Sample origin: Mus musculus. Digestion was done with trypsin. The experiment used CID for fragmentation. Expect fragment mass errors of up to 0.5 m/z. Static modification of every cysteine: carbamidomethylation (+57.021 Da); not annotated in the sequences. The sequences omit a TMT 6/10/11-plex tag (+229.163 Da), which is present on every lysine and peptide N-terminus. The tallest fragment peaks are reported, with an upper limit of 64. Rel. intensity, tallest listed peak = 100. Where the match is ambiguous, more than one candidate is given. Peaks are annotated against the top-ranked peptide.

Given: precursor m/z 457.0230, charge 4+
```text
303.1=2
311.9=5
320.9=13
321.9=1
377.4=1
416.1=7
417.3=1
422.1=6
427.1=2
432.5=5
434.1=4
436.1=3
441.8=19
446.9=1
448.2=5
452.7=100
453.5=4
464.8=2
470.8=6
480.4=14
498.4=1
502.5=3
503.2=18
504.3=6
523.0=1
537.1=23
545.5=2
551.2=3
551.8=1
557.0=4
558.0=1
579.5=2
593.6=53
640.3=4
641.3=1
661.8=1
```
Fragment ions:
416.1: y3
503.2: y4
640.3: y5
320.9: y5(2+)
480.4: b4(2+)
537.1: b5(2+)
593.6: b6(2+)
441.8: b7(3+)
452.7: precursor-H2O(4+)
417.3: y3 isotope
504.3: y4 isotope
641.3: y5 isotope
Ranking:
1. KNEELLHSIQR (99%)
PTMs: only the fixed ones
Explained intensity: 79%
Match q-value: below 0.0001
From protein: Janus kinase and microtubule-interacting protein 1 (Jakmip1, Q8BVL9)
Protein positions: 342-352
Organism: Mus musculus
Precursor neutral mass: 1824.063 Da
Order not shown by the fragments: K1-E4, I9-R11